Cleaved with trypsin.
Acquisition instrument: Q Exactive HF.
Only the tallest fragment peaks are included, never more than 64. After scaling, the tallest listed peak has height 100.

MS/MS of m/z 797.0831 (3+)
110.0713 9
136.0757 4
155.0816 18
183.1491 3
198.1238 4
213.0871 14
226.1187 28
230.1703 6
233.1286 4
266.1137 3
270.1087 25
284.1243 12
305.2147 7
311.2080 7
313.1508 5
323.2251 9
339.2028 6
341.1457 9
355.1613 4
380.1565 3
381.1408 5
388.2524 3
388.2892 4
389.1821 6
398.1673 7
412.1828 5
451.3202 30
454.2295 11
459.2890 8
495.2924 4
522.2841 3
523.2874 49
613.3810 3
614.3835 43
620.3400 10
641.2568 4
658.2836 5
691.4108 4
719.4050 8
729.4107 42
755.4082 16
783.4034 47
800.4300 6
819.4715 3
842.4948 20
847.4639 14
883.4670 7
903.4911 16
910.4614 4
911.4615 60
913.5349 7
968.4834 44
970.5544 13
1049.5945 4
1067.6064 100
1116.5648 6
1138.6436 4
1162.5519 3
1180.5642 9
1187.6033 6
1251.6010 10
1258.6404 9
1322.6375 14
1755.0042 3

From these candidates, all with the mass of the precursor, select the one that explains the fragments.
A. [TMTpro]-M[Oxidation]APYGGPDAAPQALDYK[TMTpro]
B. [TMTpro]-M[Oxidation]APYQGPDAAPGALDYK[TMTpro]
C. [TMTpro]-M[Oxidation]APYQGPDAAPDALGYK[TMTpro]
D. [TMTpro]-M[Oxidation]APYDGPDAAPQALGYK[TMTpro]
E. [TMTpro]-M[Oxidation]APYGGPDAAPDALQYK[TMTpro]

(B)
b and y ions matched: 11 for A, 16 for B, 13 for C, 5 for D and 8 for E.

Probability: 99%
What each peak is: 136.0757 immonium Y; 155.0816 int(GP); 213.0871 int(PD); 226.1187 int(APG); 270.1087 int(GPD); 284.1243 int(PDA); 305.2147 whole tag; 339.2028 int(PGAL); 341.1457 int(GPDA); 355.1613 int(PDAA); 389.1821 int(PYQ); 398.1673 int(QGPD); 451.3202 y1; 454.2295 int(PGALD); 459.2890 b2-CH4SO; 495.2924 a2; 523.2874 b2; 614.3835 y2; 620.3400 b3; 658.2836 int(PYQGPD); 719.4050 b4-CH4SO; 729.4107 y3; 755.4082 a4; 783.4034 b4; 842.4948 y4; 847.4639 b5-CH4SO; 883.4670 a5; 911.4615 b5; 913.5349 y5; 968.4834 b6; 970.5544 y6; 1049.5945 y7-H2O; 1067.6064 y7; 1116.5648 b8-CH4SO; 1138.6436 y8; 1162.5519 b8-H2O; 1180.5642 b8; 1187.6033 b9-CH4SO; 1251.6010 b9; 1258.6404 b10-CH4SO; 1322.6375 b10